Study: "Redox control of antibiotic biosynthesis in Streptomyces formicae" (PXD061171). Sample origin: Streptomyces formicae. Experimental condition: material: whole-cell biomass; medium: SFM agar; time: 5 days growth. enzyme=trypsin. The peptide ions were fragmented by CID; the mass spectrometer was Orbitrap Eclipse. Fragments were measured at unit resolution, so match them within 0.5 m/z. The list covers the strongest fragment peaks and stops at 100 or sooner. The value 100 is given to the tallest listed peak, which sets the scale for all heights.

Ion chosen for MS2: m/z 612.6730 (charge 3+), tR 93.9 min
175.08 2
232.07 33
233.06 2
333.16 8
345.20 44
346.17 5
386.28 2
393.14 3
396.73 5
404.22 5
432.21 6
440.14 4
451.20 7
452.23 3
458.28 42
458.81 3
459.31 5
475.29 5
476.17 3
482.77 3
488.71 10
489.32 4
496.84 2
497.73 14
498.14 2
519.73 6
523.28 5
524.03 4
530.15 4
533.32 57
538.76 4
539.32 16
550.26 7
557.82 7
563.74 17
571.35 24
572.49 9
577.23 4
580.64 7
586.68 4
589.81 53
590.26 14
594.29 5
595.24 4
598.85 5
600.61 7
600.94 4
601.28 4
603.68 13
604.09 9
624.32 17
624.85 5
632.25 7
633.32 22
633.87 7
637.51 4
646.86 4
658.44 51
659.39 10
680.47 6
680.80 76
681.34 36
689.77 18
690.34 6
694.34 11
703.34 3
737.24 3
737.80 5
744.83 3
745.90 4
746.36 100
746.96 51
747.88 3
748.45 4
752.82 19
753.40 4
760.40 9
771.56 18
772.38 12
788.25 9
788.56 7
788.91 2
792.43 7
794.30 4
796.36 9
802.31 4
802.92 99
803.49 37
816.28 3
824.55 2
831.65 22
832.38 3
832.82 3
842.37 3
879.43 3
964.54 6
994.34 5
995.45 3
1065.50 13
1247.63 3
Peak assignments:
175.08 y1 +R
232.07 y2 +G
345.20 y3 +L
458.28 y4 +L
571.35 y5 +L
658.44 y6 +S
771.56 y7 +L
386.28 y7(2+)
681.34 y13(2+)
404.22 b1 +[+304.2071]-V
475.29 b2 +A
792.43 b5 +DSD
879.43 b6 +S
994.34 b7 +D
497.73 b7(2+)
1065.50 b8 +A
533.32 b8(2+)
589.81 b9(2+) +L
633.32 b10(2+) +S
689.77 b11(2+) +L
746.36 b12(2+) +L
802.92 b13(2+) +L
831.65 b14(2+) +G
824.55 y8-H2O
488.71 b7-H2O(2+)
624.32 y12(2+) or b10-H2O(2+)
572.49 y5 13C
995.45 b7 13C
Possible identities:
  [+304.2071]-VADSDSDALSLLLGR: 99%
Monoisotopic mass: 1834.9961 Da | Explained intensity: 56% | Cleavages seen: 12 of 14 | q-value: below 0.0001 | Species: Streptomyces formicae | Precursor neutral mass: 1834.997 Da | Order taken from the database: D3-D5